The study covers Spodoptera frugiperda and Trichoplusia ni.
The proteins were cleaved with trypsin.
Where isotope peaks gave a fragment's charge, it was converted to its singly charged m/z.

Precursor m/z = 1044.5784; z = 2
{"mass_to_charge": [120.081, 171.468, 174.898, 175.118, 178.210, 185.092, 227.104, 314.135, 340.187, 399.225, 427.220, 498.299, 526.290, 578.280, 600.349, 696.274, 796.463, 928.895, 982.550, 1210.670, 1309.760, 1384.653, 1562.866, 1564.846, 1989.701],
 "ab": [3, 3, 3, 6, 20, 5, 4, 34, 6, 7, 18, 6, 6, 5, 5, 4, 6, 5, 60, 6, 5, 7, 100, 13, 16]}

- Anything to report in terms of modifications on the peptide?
  No, none to report.

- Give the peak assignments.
  y1 at 175.118, b2 at 185.092, internal PE at 227.104, b3 at 314.135, internal PEI at 340.187, a4 at 399.225, b4 at 427.220, b5 at 526.290, y5 at 600.349, y7 at 796.463, y8 at 982.550, y10 at 1210.670, y14 at 1562.866

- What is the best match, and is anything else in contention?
  SPEIVPGVVLDWPVPTVQR, almost certain, 99%

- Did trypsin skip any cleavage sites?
  Count: 0.

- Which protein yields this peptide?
  Constitutive coactivator of PPAR-gamma-like protein 1 isoform X1 (LOC113502610, A0A7E5WH63, Trichoplusia ni), residues 542 to 560.

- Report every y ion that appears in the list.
  y1, y5, y7, y8, y10 and y14.

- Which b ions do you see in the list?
  b2, b3, b4 and b5.